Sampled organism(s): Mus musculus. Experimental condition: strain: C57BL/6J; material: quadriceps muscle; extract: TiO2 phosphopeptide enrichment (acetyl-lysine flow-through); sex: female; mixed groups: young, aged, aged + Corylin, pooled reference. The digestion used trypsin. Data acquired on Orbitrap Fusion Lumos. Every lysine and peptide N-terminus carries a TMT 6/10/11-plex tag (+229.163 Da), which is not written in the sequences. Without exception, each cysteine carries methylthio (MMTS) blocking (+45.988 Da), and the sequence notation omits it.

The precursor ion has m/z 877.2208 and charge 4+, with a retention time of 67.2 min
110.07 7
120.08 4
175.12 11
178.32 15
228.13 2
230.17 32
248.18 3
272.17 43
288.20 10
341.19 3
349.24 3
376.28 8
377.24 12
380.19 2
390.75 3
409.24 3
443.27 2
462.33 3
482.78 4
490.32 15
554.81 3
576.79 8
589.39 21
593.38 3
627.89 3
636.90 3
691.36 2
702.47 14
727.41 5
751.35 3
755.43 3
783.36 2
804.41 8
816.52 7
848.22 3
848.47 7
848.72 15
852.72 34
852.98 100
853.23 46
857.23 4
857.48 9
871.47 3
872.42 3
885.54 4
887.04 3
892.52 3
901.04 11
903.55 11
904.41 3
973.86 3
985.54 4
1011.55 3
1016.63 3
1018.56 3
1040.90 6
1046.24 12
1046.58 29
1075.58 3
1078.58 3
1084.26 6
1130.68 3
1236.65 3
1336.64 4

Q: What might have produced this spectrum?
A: {"FIVLNSLNQNAKPEGSEQAELGRLS(ph)PR": "very high"}

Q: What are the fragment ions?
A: F immonium 120.08; y1 175.12; tag ion 230.17; y2 272.17; y3-H3PO4 341.19; a1 349.24; b1 377.24; y7-H3PO4^2 390.75; a2 462.33; b2 490.32; y10-H3PO4^2 554.81; b3 589.39; y13-H3PO4^2 691.36; b4 702.47; y15-H3PO4^2 804.41; b5 816.52; precursor-H3PO4^4 852.72; precursor-H3PO4^4 isotope 852.98; precursor-H3PO4^4 2nd isotope 853.23; b6-H2O 885.54; b12-NH3^2 892.52; b12^2 901.04; b6 903.55; b23^3 985.54; b7 1016.63; y17-H3PO4^2 1018.56; y18-H3PO4^2 1075.58; b8 1130.68